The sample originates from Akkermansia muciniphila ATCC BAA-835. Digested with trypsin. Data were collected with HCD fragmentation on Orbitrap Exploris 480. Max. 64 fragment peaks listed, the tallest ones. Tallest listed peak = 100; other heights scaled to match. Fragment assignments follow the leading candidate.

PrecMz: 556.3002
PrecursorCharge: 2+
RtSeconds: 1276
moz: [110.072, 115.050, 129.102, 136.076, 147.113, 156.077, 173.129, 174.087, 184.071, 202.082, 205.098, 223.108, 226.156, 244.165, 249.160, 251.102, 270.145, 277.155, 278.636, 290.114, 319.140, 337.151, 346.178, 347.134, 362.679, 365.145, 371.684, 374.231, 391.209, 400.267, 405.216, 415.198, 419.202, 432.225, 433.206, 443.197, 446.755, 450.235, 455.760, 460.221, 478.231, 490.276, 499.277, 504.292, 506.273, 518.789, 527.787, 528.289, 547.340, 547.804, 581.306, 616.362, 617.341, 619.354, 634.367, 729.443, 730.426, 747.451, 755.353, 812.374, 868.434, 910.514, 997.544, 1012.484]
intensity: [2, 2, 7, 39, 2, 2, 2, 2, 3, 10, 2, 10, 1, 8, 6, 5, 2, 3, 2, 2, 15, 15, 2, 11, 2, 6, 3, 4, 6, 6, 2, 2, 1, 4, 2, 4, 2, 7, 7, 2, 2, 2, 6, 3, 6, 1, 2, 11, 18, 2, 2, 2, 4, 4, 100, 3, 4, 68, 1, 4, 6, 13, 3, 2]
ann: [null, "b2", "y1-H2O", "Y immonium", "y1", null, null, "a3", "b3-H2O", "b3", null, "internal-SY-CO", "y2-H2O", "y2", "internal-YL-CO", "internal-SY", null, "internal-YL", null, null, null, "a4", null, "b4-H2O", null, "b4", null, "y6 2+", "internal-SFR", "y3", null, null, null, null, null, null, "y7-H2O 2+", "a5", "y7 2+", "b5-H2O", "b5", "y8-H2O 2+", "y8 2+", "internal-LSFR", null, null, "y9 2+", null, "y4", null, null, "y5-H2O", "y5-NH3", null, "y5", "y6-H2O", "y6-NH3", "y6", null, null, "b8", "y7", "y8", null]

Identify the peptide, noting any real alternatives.
GGSYLSFRPK (0.99)

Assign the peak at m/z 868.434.
That peak, m/z 868.434, is b8: the first 8 residues (GGSYLSFR), charge 1+.

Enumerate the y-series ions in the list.
y1, y2, y3, y4, y5, y6, y7, y8 and y9.

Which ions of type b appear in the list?
b2, b3, b4, b5 and b8.